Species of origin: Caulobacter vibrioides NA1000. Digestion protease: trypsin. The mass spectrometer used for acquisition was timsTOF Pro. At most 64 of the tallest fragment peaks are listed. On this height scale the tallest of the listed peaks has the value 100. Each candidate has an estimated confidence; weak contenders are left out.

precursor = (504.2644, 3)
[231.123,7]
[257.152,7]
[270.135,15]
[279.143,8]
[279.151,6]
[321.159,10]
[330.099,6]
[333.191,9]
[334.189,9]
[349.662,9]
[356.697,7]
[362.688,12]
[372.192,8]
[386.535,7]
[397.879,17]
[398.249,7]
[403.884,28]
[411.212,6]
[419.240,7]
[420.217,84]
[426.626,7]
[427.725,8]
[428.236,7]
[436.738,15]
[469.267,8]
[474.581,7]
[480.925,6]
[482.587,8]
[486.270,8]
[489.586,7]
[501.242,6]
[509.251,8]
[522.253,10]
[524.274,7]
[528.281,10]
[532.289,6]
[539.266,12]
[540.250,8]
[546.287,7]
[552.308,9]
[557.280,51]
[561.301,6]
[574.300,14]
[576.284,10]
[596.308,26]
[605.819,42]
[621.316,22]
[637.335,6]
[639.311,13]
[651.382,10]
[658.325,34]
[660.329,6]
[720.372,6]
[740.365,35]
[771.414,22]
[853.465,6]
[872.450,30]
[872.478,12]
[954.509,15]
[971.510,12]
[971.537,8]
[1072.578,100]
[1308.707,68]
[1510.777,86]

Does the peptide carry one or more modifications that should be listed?
None.

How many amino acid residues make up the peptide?
A total of 14 residues.

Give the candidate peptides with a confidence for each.
AMVHTVTLTHSSAR (prob. 99%)

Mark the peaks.
270.14,y5-H2O^2+
279.14,y5^2+
321.16,y6-NH3^2+
333.19,y3
403.88,y11^3+
420.22,y4
427.73,y8-H2O^2+
436.74,y8^2+
486.27,y9^2+
522.25,b5-H2O
528.28,y10-NH3^2+
539.27,y5-H2O
540.25,b5
546.29,b10^2+
557.28,y5
596.31,y11-H2O^2+
621.32,b6-H2O
658.33,y6
720.37,y13^2+
740.37,b7
771.41,y7
853.47,b8
872.45,y8
954.51,b9
971.54,y9
1072.58,y10
1308.71,y12
1510.78,precursor